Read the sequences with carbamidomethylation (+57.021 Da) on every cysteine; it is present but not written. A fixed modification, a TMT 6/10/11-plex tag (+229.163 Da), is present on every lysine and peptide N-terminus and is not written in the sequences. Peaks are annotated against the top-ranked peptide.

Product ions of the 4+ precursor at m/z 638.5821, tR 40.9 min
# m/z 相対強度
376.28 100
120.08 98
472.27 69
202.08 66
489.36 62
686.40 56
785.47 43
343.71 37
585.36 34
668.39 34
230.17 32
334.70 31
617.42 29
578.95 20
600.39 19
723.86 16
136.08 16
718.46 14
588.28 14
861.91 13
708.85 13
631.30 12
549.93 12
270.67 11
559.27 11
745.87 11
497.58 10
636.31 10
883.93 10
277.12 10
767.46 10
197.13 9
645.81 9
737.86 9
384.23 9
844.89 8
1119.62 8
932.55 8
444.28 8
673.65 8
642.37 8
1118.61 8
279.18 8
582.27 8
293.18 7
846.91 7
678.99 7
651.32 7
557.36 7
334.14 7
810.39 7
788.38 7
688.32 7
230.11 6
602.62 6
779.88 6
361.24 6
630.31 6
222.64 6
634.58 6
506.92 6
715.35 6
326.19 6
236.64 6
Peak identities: 376.28 is y1 +K, 489.36 is y2 +I, 617.42 is y3 +Q, 718.46 is y4 +T, 745.87 is y12^2+, 810.39 is y13^2+ +E, 883.93 is y14^2+ +F, 472.27 is b2 +NQ, 585.36 is b3 +I, 686.40 is b4 +T, 785.47 is b5 +V, 932.55 is b6 +F, 1118.61 is b8 +EG, 600.39 is y3-NH3, 630.31 is y9-H2O^2+, 708.85 is y11-NH3^2+, 668.39 is b4-H2O, 767.46 is b5-H2O, 444.28 is a2, 557.36 is a3, 230.11 is int TQ, 277.12 is int FE, 334.14 is int FEG, 120.08 is imm. F, 230.17 is intact tag, 1119.62 is b8 isotope
Sequence: NQITVFEGVGSFESATQIK and a calcium ion in place of two protons (+37.947 Da), position not fixed by the fragments, 0.90
Source protein: Dihydrolipoyl dehydrogenase (lpdA, A0A411DQB5) | Protein positions: 106-124

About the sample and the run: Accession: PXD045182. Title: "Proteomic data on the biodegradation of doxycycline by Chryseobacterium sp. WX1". Sample from Chryseobacterium sp. P567. Proteolysis: trypsin. MS instrument: Orbitrap Exploris 480 | fragmentation: HCD.